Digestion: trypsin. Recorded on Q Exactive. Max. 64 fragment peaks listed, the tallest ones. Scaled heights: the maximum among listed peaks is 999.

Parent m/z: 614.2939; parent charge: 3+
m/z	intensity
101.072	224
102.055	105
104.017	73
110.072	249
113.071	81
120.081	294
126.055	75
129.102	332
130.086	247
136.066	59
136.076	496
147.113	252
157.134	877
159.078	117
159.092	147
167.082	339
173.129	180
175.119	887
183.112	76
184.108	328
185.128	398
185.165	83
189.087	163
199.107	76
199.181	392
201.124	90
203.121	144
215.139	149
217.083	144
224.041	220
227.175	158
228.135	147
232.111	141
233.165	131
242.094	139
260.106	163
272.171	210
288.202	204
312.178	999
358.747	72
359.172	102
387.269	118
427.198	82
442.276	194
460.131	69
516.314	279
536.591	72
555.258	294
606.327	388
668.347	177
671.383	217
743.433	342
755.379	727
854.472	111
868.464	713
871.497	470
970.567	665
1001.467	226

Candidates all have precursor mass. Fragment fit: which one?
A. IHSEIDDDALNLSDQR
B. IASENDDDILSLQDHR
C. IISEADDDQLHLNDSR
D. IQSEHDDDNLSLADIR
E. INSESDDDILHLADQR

Option: B; peptide: IASENDDDILSLQDHR. Per candidate, the matched b and y ions number 2 for A, 7 for B, 2 for C, 2 for D and 2 for E.

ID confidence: near certain, 99%
Fragment ions: 175.12 [y1]; 312.18 [y2]; 555.26 [y4]; 668.35 [y5]; 755.38 [y6]; 868.46 [y7]; 185.13 [b2]; 157.13 [a2]; 460.13 [NDDD internal]; 101.07 [Q immonium]; 102.06 [E immonium]; 110.07 [H immonium]